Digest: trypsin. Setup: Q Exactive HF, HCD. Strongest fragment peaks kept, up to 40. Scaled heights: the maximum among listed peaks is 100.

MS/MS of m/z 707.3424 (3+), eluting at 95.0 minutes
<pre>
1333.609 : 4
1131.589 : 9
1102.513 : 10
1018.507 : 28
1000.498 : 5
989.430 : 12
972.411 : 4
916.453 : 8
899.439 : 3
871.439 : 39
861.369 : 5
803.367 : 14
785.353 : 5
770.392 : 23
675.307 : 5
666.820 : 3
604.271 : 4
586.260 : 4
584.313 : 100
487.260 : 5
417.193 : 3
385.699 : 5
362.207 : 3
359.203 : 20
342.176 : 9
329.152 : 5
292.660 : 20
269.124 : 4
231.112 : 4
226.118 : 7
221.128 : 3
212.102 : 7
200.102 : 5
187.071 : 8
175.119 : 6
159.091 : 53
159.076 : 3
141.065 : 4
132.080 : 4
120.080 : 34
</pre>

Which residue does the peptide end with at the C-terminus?
It is arginine (R).

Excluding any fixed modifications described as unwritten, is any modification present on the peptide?
No modification to report.

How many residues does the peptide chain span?
19 amino acid residues.

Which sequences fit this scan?
ADPNGSFTAQIFTWPQPSR
Match confidence: almost certain, 99%

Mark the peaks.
{"120.08": "F immonium", "159.08": "a2", "159.09": "W immonium", "175.12": "y1", "187.07": "b2", "200.10": "internal AQ", "212.10": "internal PN", "226.12": "internal PQ", "269.12": "internal PNG", "292.66": "y5^2+", "342.18": "y3-NH3", "359.20": "y3", "362.21": "internal IFT", "385.70": "y6^2+", "487.26": "y4", "584.31": "y5", "604.27": "internal PNGSFT", "770.39": "y6", "861.37": "b9", "871.44": "y7", "972.41": "b10-NH3", "989.43": "b10", "1000.50": "y8-H2O", "1018.51": "y8", "1102.51": "b11", "1131.59": "y9", "1333.61": "b13-NH3"}